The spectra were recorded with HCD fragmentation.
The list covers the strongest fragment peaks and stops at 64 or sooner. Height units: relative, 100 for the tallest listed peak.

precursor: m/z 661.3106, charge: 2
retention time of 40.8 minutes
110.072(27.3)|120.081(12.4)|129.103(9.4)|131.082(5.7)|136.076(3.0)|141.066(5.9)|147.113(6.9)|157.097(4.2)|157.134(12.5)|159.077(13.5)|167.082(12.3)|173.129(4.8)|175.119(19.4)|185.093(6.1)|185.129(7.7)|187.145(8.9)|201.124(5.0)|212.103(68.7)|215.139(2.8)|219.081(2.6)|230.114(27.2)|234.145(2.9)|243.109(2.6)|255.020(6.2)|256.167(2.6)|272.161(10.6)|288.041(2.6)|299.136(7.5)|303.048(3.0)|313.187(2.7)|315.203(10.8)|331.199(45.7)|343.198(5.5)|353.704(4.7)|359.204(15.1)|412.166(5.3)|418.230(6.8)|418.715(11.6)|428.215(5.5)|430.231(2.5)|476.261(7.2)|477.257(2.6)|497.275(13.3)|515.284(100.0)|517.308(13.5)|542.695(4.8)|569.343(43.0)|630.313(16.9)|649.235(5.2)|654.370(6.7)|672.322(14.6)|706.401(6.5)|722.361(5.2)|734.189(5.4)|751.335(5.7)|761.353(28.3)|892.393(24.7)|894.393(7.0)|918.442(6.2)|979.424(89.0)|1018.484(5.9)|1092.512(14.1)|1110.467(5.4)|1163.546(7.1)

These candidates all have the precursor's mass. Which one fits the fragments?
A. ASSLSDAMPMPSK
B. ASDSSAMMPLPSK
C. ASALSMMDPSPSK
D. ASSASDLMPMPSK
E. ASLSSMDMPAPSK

C, ASALSMMDPSPSK. The b and y ions that match come to 5 for A, 5 for B, 15 for C, 6 for D and 6 for E.

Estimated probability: 99%
Identified fragments: y1-H2O = 129.10, a2 = 131.08, b2-H2O = 141.07, y1 = 147.11, internal-PS-CO = 157.10, internal-AL-CO = 157.13, b2 = 159.08, internal-PS-H2O = 167.08, internal-LS-CO = 173.13, internal-PS = 185.09, internal-AL = 185.13, internal-LS = 201.12, b3-H2O = 212.10, internal-SM = 219.08, b3 = 230.11, y2 = 234.15, internal-SAL = 272.16, y3-H2O = 313.19, a4 = 315.20, y3 = 331.20, b4 = 343.20, y4 = 418.23, b5 = 430.23, y5-H2O = 497.28, y5 = 515.28, y6 = 630.31, y7 = 761.35, y8 = 892.39, y9 = 979.42, y10 = 1092.51, y11 = 1163.55